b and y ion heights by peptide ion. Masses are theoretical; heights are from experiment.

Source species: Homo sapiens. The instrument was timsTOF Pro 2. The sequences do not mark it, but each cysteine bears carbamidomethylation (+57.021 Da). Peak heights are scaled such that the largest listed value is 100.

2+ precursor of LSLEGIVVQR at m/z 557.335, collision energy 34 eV
303.18 33 y2
402.25 27 y3
443.25 36 b4
501.31 70 y4
614.40 40 y5
671.42 100 y6
800.46 22 y7
913.55 36 y8
1000.58 29 y9

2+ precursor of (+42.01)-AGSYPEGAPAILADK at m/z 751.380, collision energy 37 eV
258.11 100 b3
446.26 61 y4
518.22 75 b5
727.43 68 y7
855.49 21 y9
1081.59 33 y11

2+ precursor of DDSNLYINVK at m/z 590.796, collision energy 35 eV
231.06 25 b2
246.18 71 y2
318.09 14 b3
360.22 34 y3
432.14 42 b4
473.31 93 y4
545.22 14 b5
636.37 100 y5
749.46 34 y6
863.50 13 y7
950.53 12 y8

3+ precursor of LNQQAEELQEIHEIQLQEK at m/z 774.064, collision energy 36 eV
276.16 41 y2
356.19 72 b3
404.21 45 y3
484.25 58 b4
512.77 32 y8^2
517.30 35 y4
555.29 8 b5
569.32 42 y9^2
633.84 30 y10^2
645.36 33 y5
684.33 16 b6
697.87 34 y11^2
717.35 46 b12^2
754.41 50 y12^2
758.44 20 y6
818.93 46 y13^2
838.42 31 b14^2
883.45 40 y14^2
887.48 41 y7
918.97 100 y15^2
983.00 45 y16^2
1024.54 33 y8
1047.03 33 y17^2
1104.05 38 y18^2
1137.63 13 y9
1266.67 24 y10
1433.70 27 b12
1507.81 31 y12

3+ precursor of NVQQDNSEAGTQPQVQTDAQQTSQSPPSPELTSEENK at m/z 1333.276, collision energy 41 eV
214.12 33 b2
342.18 51 b3
606.27 69 y5
664.32 63 y12^2
699.31 37 b6
771.87 52 y14^2
915.38 31 b8
929.94 70 y17^2
986.42 53 b9
1043.44 72 b10
1046.50 12 y9
1144.49 45 b11
1251.09 70 y23^2
1272.55 63 b12
1327.64 10 y12
1414.67 100 y13
1427.67 63 y26^2
1542.73 63 y14
1596.72 41 b15

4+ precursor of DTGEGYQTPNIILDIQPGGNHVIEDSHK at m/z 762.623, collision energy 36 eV
371.20 39 y3
403.15 45 b4
486.23 50 y4
615.27 24 y5
623.23 47 b6
645.32 90 y12^2
709.34 100 y13^2
728.36 83 y6
751.29 39 b7
823.40 46 y15^2
827.43 26 y7
852.34 43 b8
879.94 92 y16^2
936.48 67 y17^2
964.48 54 y8
1063.43 31 b10
1149.10 57 y21^2
1176.52 36 b11
1289.60 36 b12
1289.62 36 y12

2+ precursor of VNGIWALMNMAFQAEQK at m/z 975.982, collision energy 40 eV
275.17 100 y2
384.22 82 b4
404.21 78 y3
475.25 32 y4
603.31 11 y5
821.42 38 y7
952.46 8 y8
1310.62 25 y11

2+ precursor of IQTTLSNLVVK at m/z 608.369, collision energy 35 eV
343.20 94 b3
345.25 56 y3
458.33 57 y4
572.38 100 y5
659.41 47 y6
758.40 54 b7
772.49 69 y7
873.54 86 y8
974.59 98 y9

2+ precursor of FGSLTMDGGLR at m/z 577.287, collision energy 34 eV
205.10 28 b2
292.13 46 b3
345.22 42 y3
402.25 100 y4
517.27 57 y5
648.31 94 y6
749.36 88 y7
862.45 36 y8
949.48 21 y9
1006.50 56 y10

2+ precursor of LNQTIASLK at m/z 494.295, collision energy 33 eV
228.13 40 b2
347.23 45 y3
418.27 100 y4
531.35 34 y5
632.40 98 y6
760.46 32 y7
841.48 37 b8
874.50 27 y8

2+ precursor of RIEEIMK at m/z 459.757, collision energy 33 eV
270.19 38 b2
278.15 58 y2
391.24 13 y3
399.24 42 b3
528.28 100 b4
641.36 75 b5
649.32 49 y5
762.41 38 y6
772.40 41 b6